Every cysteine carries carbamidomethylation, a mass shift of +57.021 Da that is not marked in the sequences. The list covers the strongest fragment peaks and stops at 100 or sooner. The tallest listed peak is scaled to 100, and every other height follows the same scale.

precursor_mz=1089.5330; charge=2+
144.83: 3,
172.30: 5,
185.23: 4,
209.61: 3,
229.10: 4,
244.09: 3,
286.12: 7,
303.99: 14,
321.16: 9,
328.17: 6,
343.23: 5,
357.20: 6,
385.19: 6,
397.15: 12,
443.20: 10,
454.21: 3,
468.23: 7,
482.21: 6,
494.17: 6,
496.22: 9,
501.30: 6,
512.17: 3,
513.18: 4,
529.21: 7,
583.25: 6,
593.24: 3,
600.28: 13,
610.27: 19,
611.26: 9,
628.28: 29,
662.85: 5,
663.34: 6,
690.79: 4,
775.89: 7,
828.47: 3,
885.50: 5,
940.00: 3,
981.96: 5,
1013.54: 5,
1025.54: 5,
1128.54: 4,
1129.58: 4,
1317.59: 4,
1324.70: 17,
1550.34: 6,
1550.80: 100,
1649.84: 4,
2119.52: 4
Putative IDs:
1. DQGPMVPEPVDQGPMVSAPVK [fairly confident]
Mods: none; Elemental formula: C94H152N24O31S2; Calculated mass: 2177.0497 Da; Error: +0.8 ppm; Intensity explained: 63%; Bonds covered: 9 of 20; Source protein: Microtubule associated protein 6 (MAP6, E1B919); Order not shown by the fragments: D1-Q2, G3-M5, P7-E8, P9-D11, P14-V16, S17-A18, P19-K21
Peak identities: 1550.80 y15 | 628.28 b6 | 610.27 b6-H2O | 1324.70 y13 | 600.28 a6 | 611.26 b6-NH3 | 775.89 y15++ | 529.21 b5 | 286.12 internal-GPM | 328.17 internal-PMV | 501.30 y5 | 385.19 internal-GPMV | 1013.54 y10 | 343.23 y3 | 885.50 y9 | 662.85 y13++ | 1649.84 y16 | 229.10 internal-PM | 512.17 b5-NH3 | 828.47 y8 | 244.09 b2

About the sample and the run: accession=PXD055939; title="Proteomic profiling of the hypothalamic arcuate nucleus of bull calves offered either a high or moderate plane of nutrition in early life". The sample under study is from Bos taurus. The digest was prepared with trypsin. The mass spectrometer used was Q Exactive HF, with HCD as the fragmentation method.